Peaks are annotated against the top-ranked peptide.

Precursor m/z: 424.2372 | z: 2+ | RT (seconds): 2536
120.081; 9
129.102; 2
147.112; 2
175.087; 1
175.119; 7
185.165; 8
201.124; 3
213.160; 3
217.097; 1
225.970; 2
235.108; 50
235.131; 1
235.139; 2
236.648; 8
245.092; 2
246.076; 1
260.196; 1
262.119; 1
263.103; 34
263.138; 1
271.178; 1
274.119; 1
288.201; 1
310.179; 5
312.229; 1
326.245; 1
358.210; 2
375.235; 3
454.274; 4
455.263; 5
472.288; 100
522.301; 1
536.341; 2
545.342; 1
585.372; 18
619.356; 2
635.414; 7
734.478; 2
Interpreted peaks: y4 472.288 | a2 235.108 | b2 263.103 | y5 585.372 | Imm-F 120.081 | y4++ 236.648 | y1 175.119 | y4-NH3 455.263 | y4-H2O 454.274 | y3 375.235 | internal SL 201.124 | y3-NH3 358.210 | b2-H2O 245.092 | y2-NH3 271.178 | y2 288.201
Top hit: DFIPSLR
P(correct): 0.98
Molecular formula: C39H62N10O11; Mass error: -0.1 ppm; Observed mass: 846.460 Da; Residues the ladder does not order: D1-F2

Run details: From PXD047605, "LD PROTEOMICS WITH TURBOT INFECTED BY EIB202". Species of origin: Scophthalmus maximus. Experimental condition: material: liver lipid droplets; time: 48 hours post-injection; treatment: PBS injection (control). Digestion enzyme: trypsin. The spectra come from Q Exactive HF, and fragmentation was by HCD.